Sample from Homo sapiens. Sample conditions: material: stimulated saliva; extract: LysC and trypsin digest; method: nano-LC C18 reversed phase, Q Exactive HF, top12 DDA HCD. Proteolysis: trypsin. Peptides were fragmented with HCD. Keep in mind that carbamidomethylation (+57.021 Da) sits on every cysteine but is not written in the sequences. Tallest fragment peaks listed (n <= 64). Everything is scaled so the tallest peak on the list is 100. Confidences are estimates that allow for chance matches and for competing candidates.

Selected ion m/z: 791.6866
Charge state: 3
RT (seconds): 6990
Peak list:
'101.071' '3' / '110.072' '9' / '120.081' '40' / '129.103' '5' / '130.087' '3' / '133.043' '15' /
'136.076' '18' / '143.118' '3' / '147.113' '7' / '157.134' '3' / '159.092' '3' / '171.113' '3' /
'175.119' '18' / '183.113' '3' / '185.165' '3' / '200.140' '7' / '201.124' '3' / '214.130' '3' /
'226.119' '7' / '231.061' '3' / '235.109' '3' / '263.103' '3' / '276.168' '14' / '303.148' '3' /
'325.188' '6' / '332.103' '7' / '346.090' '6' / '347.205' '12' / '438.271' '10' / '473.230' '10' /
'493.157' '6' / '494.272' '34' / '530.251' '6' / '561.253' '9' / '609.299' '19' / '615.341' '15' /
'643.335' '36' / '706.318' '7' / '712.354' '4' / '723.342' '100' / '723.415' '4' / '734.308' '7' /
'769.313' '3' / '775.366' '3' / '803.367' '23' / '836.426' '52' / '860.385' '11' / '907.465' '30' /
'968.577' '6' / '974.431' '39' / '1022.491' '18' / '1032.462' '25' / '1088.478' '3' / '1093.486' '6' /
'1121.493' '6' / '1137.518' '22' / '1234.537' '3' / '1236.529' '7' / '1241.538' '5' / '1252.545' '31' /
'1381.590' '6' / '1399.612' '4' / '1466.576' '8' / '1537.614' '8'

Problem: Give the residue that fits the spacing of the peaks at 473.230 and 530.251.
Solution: A gap of 57.021 fits glycine (G), residue mass 57.021.

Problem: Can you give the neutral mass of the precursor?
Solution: 2372.038 Da. Working: subtract the proton mass 1.00728 from the m/z, then multiply by 3.

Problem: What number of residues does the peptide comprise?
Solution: Number of residues: 21.

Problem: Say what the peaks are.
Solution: y1 +R (175.119); y2 +T (276.168); y3 +A (347.205); y4 +F (494.272); y5 +D (609.299); y6 +N (723.342); y7 +I (836.426); y8 +A (907.465); y9 +N(deam) (1022.491); y10 +D (1137.518); y11 +D (1252.545); y12 +F (1399.612); b2 +GR (214.130); b4 +VC (473.230); b5 +G (530.251); b6 +L (643.335); b7 +C (803.367); b8 +G (860.385); b9 +N (974.431); b10 +F (1121.493); b10++ (561.253); b11 +D (1236.529); b13 +DN(deam) (1466.576); b14 +A (1537.614); b14++ (769.313); y6-NH3 (706.318); y11-H2O (1234.537); a6 (615.341); a7 (775.366); internal GL-CO (143.118); internal GL (171.113); internal DD (231.061); internal FD-CO (235.109); internal FD (263.103); internal CGN (332.103); internal DDN(deam) (346.090); internal FDDN(deam) (493.157); imm. F (120.081); imm. C(cam) (133.043)

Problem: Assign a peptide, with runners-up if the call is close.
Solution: GRVCGLCGNFDDN(deam)AINDFATR, high

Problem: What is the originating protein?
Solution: Mucin-5B (MUC5B, Q9HC84), residues 1020 to 1040.